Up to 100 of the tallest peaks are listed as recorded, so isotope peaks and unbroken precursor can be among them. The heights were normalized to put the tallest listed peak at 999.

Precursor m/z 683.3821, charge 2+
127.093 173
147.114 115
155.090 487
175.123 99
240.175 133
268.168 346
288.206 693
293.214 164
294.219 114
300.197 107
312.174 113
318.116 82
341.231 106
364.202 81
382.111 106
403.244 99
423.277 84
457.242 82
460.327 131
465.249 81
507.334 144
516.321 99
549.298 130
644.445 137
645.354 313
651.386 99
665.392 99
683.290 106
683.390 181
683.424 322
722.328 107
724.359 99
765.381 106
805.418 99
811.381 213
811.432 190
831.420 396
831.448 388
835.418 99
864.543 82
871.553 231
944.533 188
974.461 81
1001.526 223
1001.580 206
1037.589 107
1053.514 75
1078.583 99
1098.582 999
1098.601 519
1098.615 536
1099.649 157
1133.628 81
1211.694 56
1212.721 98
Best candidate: GPLPGLWELDLR
Assignment confidence: very strong, 99%
Alternative assignments: none found
Mods: none
Precursor error: +3.2 ppm
Cleavages seen: 10 of 11
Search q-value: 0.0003
Residues the ladder does not order: G1-P2
Labelled peaks: [(127.09, "a2"), (175.12, "y1"), (240.18, "a3"), (268.17, "b3"), (288.21, "y2"), (403.24, "y3"), (516.32, "y4"), (645.35, "y5"), (683.39, "prec^2+"), (831.45, "y6"), (944.53, "y7"), (1001.53, "y8"), (1078.58, "b10"), (1098.60, "y9"), (1211.69, "y10")]

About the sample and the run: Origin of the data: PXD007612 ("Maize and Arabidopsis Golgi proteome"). Organisms in this study: Arabidopsis thaliana and Zea mays. The study compares the proteomes of ER and Golgi membranes isolated by flotation centrifugation from etiolated maize coleoptiles and young Arabidopsis leaves, focusing on cell wall synthesis enzymes. Maize Golgi membranes were further separated by free-flow electrophoresis into fractions to examine how the proteins are distributed across them. Protein cleavage by trypsin. MS/MS acquired on TripleTOF 5600.